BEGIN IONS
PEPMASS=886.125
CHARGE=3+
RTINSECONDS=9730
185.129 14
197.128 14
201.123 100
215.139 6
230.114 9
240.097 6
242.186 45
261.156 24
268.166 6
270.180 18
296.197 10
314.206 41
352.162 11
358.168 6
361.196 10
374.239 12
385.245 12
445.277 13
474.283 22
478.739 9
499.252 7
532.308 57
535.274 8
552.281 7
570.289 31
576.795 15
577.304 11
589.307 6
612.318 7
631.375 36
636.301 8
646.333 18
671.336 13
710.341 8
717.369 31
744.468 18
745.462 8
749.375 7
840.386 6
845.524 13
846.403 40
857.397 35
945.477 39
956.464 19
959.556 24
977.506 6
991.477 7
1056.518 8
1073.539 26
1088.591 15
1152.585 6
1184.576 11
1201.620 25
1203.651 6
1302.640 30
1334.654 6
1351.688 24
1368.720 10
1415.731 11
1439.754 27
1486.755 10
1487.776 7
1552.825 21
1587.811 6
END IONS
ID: (+57.02)-IVDNATGEVLTALTQQVEAGDIWR, 0.60
Peak assignments: 185.129 int. AL | 197.128 int. LT-H2O | 215.139 int. LT | 230.114 int. TQ | 242.186 a2 | 270.180 b2 | 296.197 int. VLT-H2O | 314.206 int. VLT | 361.196 y2 | 385.245 int. VLTA | 474.283 y3 | 499.252 b4 | 552.281 b5-H2O | 570.289 b5 | 589.307 y4 | 646.333 y5 | 671.336 b6 | 710.341 b7-H2O | 717.369 y6 | 840.386 b8-NH3 | 846.403 y7 | 857.397 b8 | 945.477 y8 | 956.464 b9 | 1056.518 y9-NH3 | 1073.539 y9 | 1152.585 b11-H2O | 1184.576 y10-NH3 | 1302.640 y11 | 1415.731 y12 | 1486.755 y13 | 1587.811 y14

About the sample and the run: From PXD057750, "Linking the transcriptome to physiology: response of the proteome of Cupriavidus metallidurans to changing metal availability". Sampled organism(s): Cupriavidus metallidurans CH34. Recorded for this sample: medium: Tris-buffered mineral salt medium with sodium gluconate. Protein cleavage by trypsin. Run on Orbitrap Exploris 480, fragmented with HCD.